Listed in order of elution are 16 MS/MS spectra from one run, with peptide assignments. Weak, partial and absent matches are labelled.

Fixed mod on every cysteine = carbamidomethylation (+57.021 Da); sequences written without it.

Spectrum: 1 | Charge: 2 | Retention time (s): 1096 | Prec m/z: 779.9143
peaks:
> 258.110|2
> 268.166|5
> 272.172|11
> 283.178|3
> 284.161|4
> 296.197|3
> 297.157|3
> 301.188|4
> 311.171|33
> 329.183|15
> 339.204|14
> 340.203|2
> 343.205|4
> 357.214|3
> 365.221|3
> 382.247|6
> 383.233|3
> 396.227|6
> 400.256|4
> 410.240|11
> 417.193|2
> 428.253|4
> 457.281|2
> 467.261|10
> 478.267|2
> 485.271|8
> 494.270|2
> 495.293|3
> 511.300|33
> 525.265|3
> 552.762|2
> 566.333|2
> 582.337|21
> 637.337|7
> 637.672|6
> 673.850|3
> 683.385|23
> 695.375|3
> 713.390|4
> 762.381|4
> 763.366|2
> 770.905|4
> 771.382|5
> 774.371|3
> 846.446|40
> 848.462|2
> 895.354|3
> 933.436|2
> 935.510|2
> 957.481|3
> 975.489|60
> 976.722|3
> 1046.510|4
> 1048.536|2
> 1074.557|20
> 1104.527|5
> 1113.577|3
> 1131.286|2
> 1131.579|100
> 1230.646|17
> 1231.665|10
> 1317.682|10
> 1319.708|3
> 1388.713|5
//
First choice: VAASVGVEYTAPAAPR, near certain, 99%
Modified residues: none
Explained intensity: 77%
Fragment annotation: y2 = 272.172, y3 = 343.205, y5 = 511.300, y6 = 582.337, y7 = 683.385, y8 = 846.446, y9 = 975.489, y10 = 1074.557, y11 = 1131.579, y12 = 1230.646, y13 = 1317.682, y14 = 1388.713, b4 = 329.183, b5 = 428.253, b6 = 485.271, b8 = 713.390, b11 = 1048.536, y5-17 = 494.270, y9-18 = 957.481, y11-18 = 1113.577, b4-18 = 311.171, b5-18 = 410.240, b6-18 = 467.261, b7-18 = 566.333, b8-18 = 695.375, a4 = 301.188, a5 = 400.256, a6 = 457.281, parent-18^2+ = 770.905

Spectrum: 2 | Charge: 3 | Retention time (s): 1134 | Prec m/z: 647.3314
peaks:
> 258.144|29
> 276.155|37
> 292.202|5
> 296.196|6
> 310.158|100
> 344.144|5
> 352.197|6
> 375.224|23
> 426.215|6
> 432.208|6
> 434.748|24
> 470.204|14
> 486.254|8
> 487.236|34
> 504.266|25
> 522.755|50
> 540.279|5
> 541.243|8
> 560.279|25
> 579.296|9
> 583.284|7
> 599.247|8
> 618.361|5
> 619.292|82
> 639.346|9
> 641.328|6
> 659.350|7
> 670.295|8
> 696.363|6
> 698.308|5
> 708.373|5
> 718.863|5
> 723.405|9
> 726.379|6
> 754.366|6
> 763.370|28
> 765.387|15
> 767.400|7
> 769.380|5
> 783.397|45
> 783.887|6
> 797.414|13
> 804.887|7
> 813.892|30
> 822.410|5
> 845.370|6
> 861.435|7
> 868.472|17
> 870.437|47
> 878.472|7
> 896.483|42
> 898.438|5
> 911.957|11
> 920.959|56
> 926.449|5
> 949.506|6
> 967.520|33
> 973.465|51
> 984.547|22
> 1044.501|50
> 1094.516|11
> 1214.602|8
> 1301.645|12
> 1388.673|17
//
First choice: VTITHSSGLAK[Biotin]DEVEK, very likely, 90%
Modified residues: biotinylation on K11
Explained intensity: 73%
Fragment annotation: y2 = 276.155, y3 = 375.224, y4 = 504.266, y5 = 619.292, y6 = 973.465, y6^2+ = 487.236, y7 = 1044.501, y7^2+ = 522.755, y8^2+ = 579.296, y9 = 1214.602, y10 = 1301.645, y11 = 1388.673, y12^2+ = 763.370, y13^2+ = 813.892, y14^2+ = 870.437, y15^2+ = 920.959, b6 = 639.346, b7 = 726.379, b8 = 783.397, b9 = 896.483, b10 = 967.520, b12^2+ = 718.863, y2-18 = 258.144, y4-18 = 486.254, y12-18^2+ = 754.366, y13-18^2+ = 804.887, y14-18^2+ = 861.435, y15-18^2+ = 911.957, b3-18 = 296.196, b7-18 = 708.373, b8-18 = 765.387, b9-18 = 878.472, b10-18 = 949.506, parent-18^3+ = 641.328, internal-DEV = 344.144, internal-ITH = 352.197, internal-AK[Biotin] = 426.215, internal-K[Biotin]D = 470.204, internal-AK[Biotin]D = 541.243, internal-K[Biotin]DE = 599.247

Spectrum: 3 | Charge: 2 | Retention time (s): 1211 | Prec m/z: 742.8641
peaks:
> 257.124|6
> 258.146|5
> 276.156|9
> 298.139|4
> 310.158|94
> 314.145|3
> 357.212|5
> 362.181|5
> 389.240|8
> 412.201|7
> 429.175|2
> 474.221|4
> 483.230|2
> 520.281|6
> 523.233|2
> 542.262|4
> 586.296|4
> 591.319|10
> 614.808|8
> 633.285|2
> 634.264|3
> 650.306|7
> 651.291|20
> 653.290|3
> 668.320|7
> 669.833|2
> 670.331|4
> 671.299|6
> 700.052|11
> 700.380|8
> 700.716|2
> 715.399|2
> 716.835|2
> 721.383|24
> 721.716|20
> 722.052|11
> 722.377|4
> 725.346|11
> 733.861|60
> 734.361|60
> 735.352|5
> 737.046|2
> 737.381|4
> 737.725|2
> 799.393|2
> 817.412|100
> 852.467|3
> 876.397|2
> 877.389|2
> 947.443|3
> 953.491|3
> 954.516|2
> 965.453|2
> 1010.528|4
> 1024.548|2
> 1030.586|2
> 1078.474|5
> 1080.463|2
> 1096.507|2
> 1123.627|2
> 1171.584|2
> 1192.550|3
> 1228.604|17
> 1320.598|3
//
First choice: QQGK[Biotin]PEAMLEK, very likely, 90%
Modified residues: biotinylation on K4
Explained intensity: 59%
Fragment annotation: y2 = 276.156, y3 = 389.240, y4 = 520.281, y5 = 591.319, y7 = 817.412, y8 = 1171.584, y8^2+ = 586.296, y9 = 1228.604, y9^2+ = 614.808, b2 = 257.124, b3 = 314.145, b4 = 668.320, b7 = 965.453, b7^2+ = 483.230, y2-18 = 258.146, y10-18^2+ = 669.833, b4-18 = 650.306, b4-17 = 651.291, b6-18 = 876.397, b6-17 = 877.389, b7-18 = 947.443, b7-18^2+ = 474.221, b8-18 = 1078.474, b9-17 = 1192.550, b10-18 = 1320.598, parent-18^2+ = 733.861, parent-17^2+ = 734.361, internal-PEA = 298.139, internal-GK[Biotin] = 412.201, internal-PEAML = 542.262

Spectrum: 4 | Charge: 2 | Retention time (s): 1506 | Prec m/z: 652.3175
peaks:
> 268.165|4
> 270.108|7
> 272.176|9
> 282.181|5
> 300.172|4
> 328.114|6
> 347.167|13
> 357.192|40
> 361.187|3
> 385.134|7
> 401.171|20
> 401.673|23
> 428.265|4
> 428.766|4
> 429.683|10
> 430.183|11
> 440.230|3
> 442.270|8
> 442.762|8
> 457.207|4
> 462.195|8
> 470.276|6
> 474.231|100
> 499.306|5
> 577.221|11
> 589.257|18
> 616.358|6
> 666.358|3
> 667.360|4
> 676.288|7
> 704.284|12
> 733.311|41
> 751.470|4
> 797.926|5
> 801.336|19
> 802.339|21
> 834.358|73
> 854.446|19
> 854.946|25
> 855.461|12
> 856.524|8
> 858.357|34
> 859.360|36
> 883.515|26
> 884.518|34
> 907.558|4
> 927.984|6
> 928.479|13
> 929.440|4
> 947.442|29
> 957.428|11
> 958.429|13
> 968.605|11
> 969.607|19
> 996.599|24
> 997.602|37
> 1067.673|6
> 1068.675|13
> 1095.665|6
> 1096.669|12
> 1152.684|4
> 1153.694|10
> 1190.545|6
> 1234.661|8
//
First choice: LGWLTGVDDN[Deamidated]GR, very likely, 95%
Modified residues: deamidation on N10
Explained intensity: 25%
Fragment annotation: y3 = 347.167, y4 = 462.195, y5 = 577.221, y6 = 676.288, y7 = 733.311, y8 = 834.358, y9 = 947.442, y11 = 1190.545, b3 = 357.192, b4 = 470.276, y9-18 = 929.440

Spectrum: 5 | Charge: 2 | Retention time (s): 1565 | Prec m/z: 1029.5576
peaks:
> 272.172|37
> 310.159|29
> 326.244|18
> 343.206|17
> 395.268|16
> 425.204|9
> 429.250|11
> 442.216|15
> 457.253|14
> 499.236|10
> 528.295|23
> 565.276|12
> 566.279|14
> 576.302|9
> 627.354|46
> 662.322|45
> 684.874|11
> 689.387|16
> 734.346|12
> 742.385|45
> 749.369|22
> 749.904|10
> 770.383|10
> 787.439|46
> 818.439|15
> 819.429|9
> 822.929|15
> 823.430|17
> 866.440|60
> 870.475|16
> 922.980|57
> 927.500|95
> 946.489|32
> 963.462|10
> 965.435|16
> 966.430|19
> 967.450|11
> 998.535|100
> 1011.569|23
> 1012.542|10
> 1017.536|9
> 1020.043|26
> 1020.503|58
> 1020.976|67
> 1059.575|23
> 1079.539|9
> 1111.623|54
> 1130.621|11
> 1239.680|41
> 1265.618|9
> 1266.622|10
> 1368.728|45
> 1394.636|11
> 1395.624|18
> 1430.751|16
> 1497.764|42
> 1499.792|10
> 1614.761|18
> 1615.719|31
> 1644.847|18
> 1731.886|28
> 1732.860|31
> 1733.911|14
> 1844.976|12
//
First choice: VIISFEEQLAGKDVANAPR via the M+1 peak, near certain, 99%
Modified residues: none
Explained intensity: 60%
Fragment annotation: y2 = 272.172, y3 = 343.206, y4 = 457.253, y5 = 528.295, y6 = 627.354, y7 = 742.385, y8 = 870.475, y9 = 927.500, y10 = 998.535, y11 = 1111.623, y12 = 1239.680, y13 = 1368.728, y13^2+ = 684.874, y14 = 1497.764, y15 = 1644.847, y15^2+ = 822.929, y16 = 1731.886, y16^2+ = 866.440, y17 = 1844.976, y17^2+ = 922.980, b3 = 326.244, b6 = 689.387, b7 = 818.439, b8 = 946.489, b9 = 1059.575, b10 = 1130.621, b13 = 1430.751, b4-18 = 395.268, parent-18^2+ = 1020.043, y15^2+ iso1 = 823.430

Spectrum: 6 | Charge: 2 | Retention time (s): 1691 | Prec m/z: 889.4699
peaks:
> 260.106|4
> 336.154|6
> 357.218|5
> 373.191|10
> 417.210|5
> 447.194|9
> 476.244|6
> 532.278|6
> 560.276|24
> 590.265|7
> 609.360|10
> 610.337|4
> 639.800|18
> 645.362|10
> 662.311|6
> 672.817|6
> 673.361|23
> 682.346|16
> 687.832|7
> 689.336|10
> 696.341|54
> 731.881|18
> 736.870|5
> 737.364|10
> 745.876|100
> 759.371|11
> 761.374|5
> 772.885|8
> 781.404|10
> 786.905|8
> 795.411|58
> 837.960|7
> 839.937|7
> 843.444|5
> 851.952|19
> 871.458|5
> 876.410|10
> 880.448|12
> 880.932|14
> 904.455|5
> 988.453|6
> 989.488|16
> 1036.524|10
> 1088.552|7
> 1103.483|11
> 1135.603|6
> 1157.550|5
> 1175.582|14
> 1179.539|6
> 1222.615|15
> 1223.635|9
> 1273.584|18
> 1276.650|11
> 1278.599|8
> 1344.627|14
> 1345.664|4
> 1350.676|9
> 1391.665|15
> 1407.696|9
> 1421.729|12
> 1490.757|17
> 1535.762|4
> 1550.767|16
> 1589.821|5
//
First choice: VKEAQSVNEGDVLVVLG + a sodium ion in place of a proton (+21.982 Da) (site open), very likely, 90%
Fragment annotation: y10 = 1036.524, y11 = 1135.603, y12 = 1222.615, y13 = 1350.676, y14 = 1421.729, y15 = 1550.767, y16^2+ = 839.937, b3 = 357.218, b11 = 1179.539, b11^2+ = 590.265, b12 = 1278.599, b12^2+ = 639.800, b13 = 1391.665, b13^2+ = 696.341, b14 = 1490.757, b14^2+ = 745.876, b15 = 1589.821, b15^2+ = 795.411, b16^2+ = 851.952, b13-17^2+ = 687.832, b14-18^2+ = 736.870, b14-17^2+ = 737.364, b15-17^2+ = 786.905, b16-17^2+ = 843.444, parent-18^2+ = 880.448

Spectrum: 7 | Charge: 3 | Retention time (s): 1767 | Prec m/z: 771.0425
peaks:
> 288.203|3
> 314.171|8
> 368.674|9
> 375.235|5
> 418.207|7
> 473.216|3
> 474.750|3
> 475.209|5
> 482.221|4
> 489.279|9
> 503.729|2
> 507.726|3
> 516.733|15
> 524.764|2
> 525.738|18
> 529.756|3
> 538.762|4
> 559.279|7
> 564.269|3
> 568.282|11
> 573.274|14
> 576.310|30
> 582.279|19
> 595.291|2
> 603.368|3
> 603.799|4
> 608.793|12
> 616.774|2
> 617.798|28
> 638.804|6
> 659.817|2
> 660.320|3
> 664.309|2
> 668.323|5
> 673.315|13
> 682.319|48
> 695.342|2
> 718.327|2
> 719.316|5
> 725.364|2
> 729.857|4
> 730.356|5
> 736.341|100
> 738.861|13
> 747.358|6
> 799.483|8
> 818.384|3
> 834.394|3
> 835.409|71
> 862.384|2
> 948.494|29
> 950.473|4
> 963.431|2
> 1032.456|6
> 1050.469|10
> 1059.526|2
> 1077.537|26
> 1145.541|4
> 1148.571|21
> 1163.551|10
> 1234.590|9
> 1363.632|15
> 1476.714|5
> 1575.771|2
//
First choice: SPAHK[Biotin]SDTLAELVCSNSLR, very likely, 90%
Modified residues: biotinylation on K5
Explained intensity: 88%
Fragment annotation: y2 = 288.203, y3 = 375.235, y4 = 489.279, y5 = 576.310, y6 = 736.341, y6^2+ = 368.674, y7 = 835.409, y7^2+ = 418.207, y8 = 948.494, y8^2+ = 474.750, y9 = 1077.537, y10 = 1148.571, b5 = 747.358, b6 = 834.394, b7^2+ = 475.209, b8 = 1050.469, b8^2+ = 525.738, b9 = 1163.551, b9^2+ = 582.279, b10 = 1234.590, b10^2+ = 617.798, b11 = 1363.632, b11^2+ = 682.319, b12 = 1476.714, b12^2+ = 738.861, b13 = 1575.771, y5-17 = 559.279, y6-18 = 718.327, y6-17 = 719.316, y7-17 = 818.384, y9-18 = 1059.526, b8-18 = 1032.456, b8-18^2+ = 516.733, b9-18 = 1145.541, b9-18^2+ = 573.274, b10-18^2+ = 608.793, b11-18^2+ = 673.315, b12-18^2+ = 729.857, internal-LAE = 314.171, internal-PAHK[Biotin]SD = 862.384, b12-18^2+ iso1 = 730.356

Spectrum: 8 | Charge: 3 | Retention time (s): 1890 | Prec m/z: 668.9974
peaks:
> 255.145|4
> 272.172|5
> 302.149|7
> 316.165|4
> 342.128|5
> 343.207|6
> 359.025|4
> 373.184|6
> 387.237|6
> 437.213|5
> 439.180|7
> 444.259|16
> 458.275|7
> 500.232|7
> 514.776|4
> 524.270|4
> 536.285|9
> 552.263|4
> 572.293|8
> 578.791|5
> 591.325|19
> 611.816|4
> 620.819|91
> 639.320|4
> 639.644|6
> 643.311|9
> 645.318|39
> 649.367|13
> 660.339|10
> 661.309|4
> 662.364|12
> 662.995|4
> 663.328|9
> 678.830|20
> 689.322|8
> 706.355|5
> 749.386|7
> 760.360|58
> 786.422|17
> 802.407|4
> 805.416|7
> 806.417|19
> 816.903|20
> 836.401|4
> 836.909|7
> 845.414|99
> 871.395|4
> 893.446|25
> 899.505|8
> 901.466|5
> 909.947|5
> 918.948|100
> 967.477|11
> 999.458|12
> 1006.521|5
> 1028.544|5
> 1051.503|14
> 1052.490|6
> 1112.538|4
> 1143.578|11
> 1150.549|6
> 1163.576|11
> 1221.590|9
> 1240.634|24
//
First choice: APFGLYAEQLSGSAFTAPR + a sodium ion in place of a proton (+21.982 Da) (site open), very likely, 90%
Fragment annotation: y2 = 272.172, y3 = 343.207, y4 = 444.259, y5 = 591.325, y6 = 662.364, y7 = 749.386, y8 = 806.417, y9 = 893.446, y12^2+ = 643.311, y13^2+ = 678.830, y14^2+ = 760.360, y15^2+ = 816.903, y16^2+ = 845.414, y17^2+ = 918.948, y18^2+ = 967.477, y18^3+ = 645.318, b3 = 316.165, b4 = 373.184, b8 = 871.395, b9 = 999.458, b10 = 1112.538, y2-17 = 255.145, y16-18^2+ = 836.401, y17-18^2+ = 909.947, parent-18^3+ = 662.995, parent-17^3+ = 663.328, internal-PFG = 302.149, y16-18^2+ iso1 = 836.909

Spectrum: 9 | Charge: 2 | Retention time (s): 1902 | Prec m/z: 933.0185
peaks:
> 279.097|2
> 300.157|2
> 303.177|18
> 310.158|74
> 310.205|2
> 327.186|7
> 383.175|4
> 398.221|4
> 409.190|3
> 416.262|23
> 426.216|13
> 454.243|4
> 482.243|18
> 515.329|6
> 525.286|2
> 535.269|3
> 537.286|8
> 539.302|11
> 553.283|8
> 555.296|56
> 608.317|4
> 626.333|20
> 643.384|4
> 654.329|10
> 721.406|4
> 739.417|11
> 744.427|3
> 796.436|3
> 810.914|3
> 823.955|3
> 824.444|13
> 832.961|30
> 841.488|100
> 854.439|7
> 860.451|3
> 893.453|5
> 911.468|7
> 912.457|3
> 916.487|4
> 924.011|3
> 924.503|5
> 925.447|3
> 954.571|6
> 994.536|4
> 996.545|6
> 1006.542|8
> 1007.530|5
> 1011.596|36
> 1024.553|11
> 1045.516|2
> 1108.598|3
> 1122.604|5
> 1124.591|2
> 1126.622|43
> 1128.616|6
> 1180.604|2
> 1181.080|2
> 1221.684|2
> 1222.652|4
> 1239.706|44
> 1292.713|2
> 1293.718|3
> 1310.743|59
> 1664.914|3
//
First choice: TVK[Biotin]ALDGLPTQVLAGR, very likely, 90%
Modified residues: biotinylation on K3
Explained intensity: 77%
Fragment annotation: y3 = 303.177, y4 = 416.262, y5 = 515.329, y6 = 643.384, y8 = 841.488, y9 = 954.571, y10 = 1011.596, y11 = 1126.622, y12 = 1239.706, y13 = 1310.743, y14 = 1664.914, y14^2+ = 832.961, b3 = 555.296, b4 = 626.333, b5 = 739.417, b6 = 854.439, b7 = 911.468, b8 = 1024.553, b10 = 1222.652, y12-18 = 1221.684, y13-17 = 1293.718, y14-18^2+ = 823.955, y14-17^2+ = 824.444, b3-18 = 537.286, b4-18 = 608.317, b5-18 = 721.406, b7-18 = 893.453, b8-18 = 1006.542, b8-17 = 1007.530, parent-18^2+ = 924.011, parent-17^2+ = 924.503, internal-ALD = 300.157, internal-K[Biotin]A-28 = 398.221, internal-K[Biotin]A = 426.216, internal-VK[Biotin]A = 525.286, internal-K[Biotin]AL = 539.302, internal-K[Biotin]ALD = 654.329

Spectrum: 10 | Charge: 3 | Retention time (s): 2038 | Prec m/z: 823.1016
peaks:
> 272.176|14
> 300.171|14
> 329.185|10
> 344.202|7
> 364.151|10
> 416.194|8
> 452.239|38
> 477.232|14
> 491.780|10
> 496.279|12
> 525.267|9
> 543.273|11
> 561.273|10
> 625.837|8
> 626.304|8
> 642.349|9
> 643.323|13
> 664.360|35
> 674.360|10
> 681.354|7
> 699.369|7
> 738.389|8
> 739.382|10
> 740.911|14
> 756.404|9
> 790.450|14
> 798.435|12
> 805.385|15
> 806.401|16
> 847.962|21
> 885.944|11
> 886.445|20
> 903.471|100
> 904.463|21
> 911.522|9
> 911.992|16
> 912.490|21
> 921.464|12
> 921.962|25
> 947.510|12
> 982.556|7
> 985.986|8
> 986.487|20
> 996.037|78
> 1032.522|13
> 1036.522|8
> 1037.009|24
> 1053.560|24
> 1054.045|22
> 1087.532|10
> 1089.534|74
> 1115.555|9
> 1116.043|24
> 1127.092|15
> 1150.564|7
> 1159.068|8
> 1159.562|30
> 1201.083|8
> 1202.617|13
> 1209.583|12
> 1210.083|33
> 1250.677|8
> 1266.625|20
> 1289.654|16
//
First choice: LTFDPAQDVAAPFIAK[Biotin]GARPR, long shot, 30%
Fragment annotation: y2 = 272.176, y12^2+ = 740.911, y13^2+ = 790.450, y14^2+ = 847.962, y15^2+ = 911.992, y16^2+ = 947.510, y17^2+ = 996.037, y18^2+ = 1053.560, y19^2+ = 1127.092, b4 = 477.232, y15-17^2+ = 903.471, b3-18 = 344.202, b12-17 = 1209.583, internal-TFD = 364.151, y15^2+ iso1 = 912.490

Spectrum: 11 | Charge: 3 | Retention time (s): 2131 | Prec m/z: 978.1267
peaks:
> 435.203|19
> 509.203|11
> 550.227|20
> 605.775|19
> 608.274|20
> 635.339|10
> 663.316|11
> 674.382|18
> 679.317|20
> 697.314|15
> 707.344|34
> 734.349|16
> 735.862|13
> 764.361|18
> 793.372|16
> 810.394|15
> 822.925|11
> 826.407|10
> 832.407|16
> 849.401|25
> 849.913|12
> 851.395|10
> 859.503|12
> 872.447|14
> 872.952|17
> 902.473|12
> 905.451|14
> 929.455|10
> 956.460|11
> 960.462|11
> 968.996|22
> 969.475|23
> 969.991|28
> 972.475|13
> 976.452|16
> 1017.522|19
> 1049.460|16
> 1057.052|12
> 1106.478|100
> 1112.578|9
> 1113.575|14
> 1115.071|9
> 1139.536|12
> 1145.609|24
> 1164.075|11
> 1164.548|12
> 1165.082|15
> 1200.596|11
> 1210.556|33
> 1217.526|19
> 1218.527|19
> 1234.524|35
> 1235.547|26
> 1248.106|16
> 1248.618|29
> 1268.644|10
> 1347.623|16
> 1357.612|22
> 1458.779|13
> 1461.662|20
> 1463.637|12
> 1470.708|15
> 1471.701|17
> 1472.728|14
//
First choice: DHQGAVVGPDYAFLNLQGAEDAIDMER via the M+1 peak, near certain, 98%
Modified residues: none
Explained intensity: 50%
Fragment annotation: y3 = 435.203, y4 = 550.227, y5 = 663.316, y6 = 734.349, y9 = 1049.460, y10 = 1106.478, y11 = 1234.524, y12 = 1347.623, y13 = 1461.662, b5 = 509.203, b6 = 608.274, b7 = 707.344, b8 = 764.361, b10 = 976.452, b12 = 1210.556, b12^2+ = 605.775, b13 = 1357.612, b13^2+ = 679.317, b14 = 1470.708, b14^2+ = 735.862, b16^2+ = 849.401, y11-17 = 1217.526, y17-18^2+ = 969.475, y11-17 iso1 = 1218.527, b14 iso1 = 1471.701

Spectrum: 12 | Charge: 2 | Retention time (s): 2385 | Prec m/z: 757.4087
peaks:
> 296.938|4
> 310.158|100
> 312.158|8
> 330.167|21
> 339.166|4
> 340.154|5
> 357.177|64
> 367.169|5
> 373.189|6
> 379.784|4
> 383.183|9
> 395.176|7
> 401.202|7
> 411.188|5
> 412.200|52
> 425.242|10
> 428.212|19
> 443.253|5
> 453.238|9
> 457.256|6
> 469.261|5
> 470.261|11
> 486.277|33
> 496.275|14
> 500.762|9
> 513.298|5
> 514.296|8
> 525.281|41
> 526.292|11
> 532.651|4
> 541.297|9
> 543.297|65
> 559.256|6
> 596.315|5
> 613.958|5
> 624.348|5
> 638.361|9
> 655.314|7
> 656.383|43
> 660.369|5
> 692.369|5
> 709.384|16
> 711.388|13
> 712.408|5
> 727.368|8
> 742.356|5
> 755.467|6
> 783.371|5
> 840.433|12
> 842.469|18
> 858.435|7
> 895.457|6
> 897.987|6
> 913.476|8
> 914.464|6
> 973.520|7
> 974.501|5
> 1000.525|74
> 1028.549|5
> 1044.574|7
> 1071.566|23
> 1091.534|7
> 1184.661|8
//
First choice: LNEIAMSVIGK[Biotin]I, very likely, 90%
Modified residues: biotinylation on K11
Explained intensity: 36%
Fragment annotation: y2 = 486.277, y3 = 543.297, y4 = 656.383, y6 = 842.469, y7 = 973.520, y8 = 1044.574, b3 = 357.177, b4 = 470.261, b5 = 541.297, b8 = 858.435, b10 = 1028.549, b3-18 = 339.166, b3-17 = 340.154, b4-17 = 453.238, b6-17 = 655.314, b7-17 = 742.356, b8-18 = 840.433, internal-NEIA = 428.212

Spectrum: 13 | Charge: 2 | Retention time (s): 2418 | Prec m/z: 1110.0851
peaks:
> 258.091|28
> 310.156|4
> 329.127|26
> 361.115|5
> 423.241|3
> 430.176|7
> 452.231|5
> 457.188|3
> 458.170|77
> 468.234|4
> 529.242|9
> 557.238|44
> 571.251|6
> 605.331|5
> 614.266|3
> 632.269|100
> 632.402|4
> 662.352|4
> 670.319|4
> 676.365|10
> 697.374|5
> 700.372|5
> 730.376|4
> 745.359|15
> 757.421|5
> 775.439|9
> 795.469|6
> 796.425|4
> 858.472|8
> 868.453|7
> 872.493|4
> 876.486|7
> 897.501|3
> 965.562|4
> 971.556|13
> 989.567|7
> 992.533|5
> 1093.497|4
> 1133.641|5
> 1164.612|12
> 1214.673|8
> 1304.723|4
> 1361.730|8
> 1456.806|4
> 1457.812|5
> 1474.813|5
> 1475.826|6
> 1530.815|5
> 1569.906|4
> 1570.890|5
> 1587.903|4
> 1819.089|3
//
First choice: AVLTSGFVTLGSVELLPCAEVG, very likely, 90%
Modified residues: only the fixed ones
Explained intensity: 70%
Fragment annotation: y6 = 632.269, y7 = 745.359, b7 = 676.365, b8 = 775.439, b9 = 876.486, b10 = 989.567, b12 = 1133.641, b14 = 1361.730, b15 = 1474.813, b16 = 1587.903, y6-18 = 614.266, b8-18 = 757.421, b9-18 = 858.472, b10-18 = 971.556, b13-18 = 1214.673, b15-18 = 1456.806, b16-18 = 1569.906, internal-PCA = 329.127, internal-CAE = 361.115, internal-PCAE = 458.170, internal-PCAEV = 557.238, b15-18 iso1 = 1457.812, b15 iso1 = 1475.826

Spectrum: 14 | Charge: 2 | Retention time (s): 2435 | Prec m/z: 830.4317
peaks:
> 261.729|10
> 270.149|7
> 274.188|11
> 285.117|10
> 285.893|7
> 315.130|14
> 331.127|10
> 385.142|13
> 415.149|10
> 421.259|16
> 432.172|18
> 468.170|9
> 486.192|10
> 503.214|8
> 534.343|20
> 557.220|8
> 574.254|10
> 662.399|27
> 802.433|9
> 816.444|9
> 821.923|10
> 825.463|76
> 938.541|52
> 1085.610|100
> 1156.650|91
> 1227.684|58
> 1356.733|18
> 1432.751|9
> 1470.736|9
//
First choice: TSNEAAFLYQLFVR via the M+1 peak, near certain, 99%
Modified residues: none
Explained intensity: 86%
Fragment annotation: y2 = 274.188, y3 = 421.259, y4 = 534.343, y5 = 662.399, y6 = 825.463, y7 = 938.541, y8 = 1085.610, y9 = 1156.650, y10 = 1227.684, y11 = 1356.733, b4 = 432.172, b5 = 503.214, b6 = 574.254, b3-18 = 285.117, b4-17 = 415.149, b5-17 = 486.192, b6-17 = 557.220, internal-NEA = 315.130, internal-SNE = 331.127

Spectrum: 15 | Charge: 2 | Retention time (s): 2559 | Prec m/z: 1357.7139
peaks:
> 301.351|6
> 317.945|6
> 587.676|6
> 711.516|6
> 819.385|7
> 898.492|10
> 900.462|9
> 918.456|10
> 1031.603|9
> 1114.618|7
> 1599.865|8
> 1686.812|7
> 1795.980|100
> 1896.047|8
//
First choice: GLFDGESLVPVGPAEVDFAGALVAVQR via the M+1 peak, toss-up, 60%
Fragment annotation: y10 = 1031.603, y16 = 1599.865, y18 = 1795.980, y18^2+ = 898.492, b8 = 819.385, b9 = 918.456, b9-18 = 900.462

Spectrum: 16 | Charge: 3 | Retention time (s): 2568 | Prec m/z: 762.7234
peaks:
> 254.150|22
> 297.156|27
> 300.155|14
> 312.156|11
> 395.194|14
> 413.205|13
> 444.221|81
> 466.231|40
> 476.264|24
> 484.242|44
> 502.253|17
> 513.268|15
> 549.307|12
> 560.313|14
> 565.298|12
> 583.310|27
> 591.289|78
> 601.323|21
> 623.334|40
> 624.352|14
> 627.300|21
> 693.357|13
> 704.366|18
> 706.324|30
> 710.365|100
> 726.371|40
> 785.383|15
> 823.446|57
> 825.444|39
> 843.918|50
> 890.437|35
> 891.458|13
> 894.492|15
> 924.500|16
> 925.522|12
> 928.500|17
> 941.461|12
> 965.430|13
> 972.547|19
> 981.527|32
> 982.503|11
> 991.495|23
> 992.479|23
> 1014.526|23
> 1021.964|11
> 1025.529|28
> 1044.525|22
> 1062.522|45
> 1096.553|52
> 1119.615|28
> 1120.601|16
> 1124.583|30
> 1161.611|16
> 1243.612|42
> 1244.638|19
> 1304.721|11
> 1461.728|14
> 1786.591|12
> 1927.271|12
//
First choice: EGIPSEAELVVVATEGLFPDGR via the M+1 peak, very likely, 90%
Modified residues: none
Explained intensity: 31%
Fragment annotation: y4 = 444.221, y5 = 591.289, y6 = 704.366, y8 = 890.437, y9 = 991.495, y10 = 1062.522, b3 = 300.155, b5 = 484.242, b10 = 1025.529, b11 = 1124.583, y10-18 = 1044.525, b5-18 = 466.231, internal-PSEAEL = 627.300

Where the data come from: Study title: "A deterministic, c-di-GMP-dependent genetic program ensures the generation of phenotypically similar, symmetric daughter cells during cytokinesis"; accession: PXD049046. In terms of species, the sample is from Myxococcus xanthus. Experimental condition: material: cells; treatment: biotin 100 µM and cephalexin 35 µg/ml; time: 4 h; medium: 1% CTT liquid medium; extract: streptavidin enrichment of biotinylated proteins, on-bead tryptic digest. The digesting enzyme was trypsin. Acquired on Orbitrap Exploris 480 with HCD.